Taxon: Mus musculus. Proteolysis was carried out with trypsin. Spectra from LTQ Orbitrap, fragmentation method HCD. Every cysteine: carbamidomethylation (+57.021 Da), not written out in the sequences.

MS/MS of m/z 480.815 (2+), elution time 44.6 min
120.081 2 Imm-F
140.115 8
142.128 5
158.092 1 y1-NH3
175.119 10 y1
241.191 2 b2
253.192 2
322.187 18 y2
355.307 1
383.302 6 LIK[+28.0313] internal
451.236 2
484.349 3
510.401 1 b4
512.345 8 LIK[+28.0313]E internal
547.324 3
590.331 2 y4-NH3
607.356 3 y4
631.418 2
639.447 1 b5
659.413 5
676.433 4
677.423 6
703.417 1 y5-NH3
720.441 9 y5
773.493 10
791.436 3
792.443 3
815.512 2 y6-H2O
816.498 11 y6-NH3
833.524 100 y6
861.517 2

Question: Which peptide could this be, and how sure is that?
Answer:
  [+28.0313]-VLIK[+28.0313]EFR (0.90)

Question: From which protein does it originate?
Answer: Phosphatidylinositol transfer protein beta isoform (Pitpnb, P53811), residues 2 to 8.

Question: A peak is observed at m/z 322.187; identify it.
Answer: m/z 322.187 is y2: the last 2 residues (FR), charge 1+.

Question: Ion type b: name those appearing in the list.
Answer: b2, b4 and b5.